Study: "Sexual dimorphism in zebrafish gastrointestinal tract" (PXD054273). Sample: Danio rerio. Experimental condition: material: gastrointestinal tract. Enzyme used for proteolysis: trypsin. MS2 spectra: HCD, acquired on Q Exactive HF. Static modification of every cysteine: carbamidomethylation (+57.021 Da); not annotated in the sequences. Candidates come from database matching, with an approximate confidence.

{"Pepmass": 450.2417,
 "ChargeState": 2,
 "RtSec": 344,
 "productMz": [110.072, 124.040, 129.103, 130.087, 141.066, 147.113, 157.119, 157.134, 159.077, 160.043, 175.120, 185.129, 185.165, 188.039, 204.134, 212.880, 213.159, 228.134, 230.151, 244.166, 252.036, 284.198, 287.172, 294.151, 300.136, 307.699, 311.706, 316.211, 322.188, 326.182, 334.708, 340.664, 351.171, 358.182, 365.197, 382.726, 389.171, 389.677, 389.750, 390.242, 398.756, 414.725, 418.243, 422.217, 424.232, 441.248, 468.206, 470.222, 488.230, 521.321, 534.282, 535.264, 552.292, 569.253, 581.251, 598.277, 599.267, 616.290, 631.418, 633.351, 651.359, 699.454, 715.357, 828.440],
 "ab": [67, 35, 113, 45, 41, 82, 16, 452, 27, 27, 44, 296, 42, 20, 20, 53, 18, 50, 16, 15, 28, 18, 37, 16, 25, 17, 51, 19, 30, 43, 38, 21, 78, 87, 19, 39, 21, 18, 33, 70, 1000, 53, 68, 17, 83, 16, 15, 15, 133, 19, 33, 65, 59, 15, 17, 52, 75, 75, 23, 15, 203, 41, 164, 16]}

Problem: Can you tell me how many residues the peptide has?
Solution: Number of residues: 8.

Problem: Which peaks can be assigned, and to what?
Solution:
* 110.07 = Imm-H
* 129.10 = y1-H2O+
* 130.09 = y1-NH3+
* 147.11 = y1+
* 157.13 = a2+
* 185.13 = b2+
* 230.15 = y2-CH4SO+
* 284.20 = b3+
* 287.17 = y3-CH4SO+
* 294.15 = y2+
* 300.14 = y5-NH3++
* 326.18 = y6-CH4SO++
* 351.17 = y3+
* 358.18 = y6++
* 365.20 = internal-VQH
* 382.73 = y7-CH4SO++
* 414.73 = y7++
* 418.24 = precursor-CH4SO++
* 422.22 = internal-VQHG
* 424.23 = y4-CH4SO+
* 470.22 = y4-H2O+
* 488.23 = y4+
* 552.29 = y5-CH4SO+
* 599.27 = y5-NH3+
* 616.29 = y5+
* 651.36 = y6-CH4SO+
* 715.36 = y6+
* 828.44 = y7+

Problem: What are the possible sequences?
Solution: ALVQHGM[Oxidation]K
Probability correct: 0.99

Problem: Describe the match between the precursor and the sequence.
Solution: From the calculated m/z, 450.2420, an error of -0.7 ppm follows.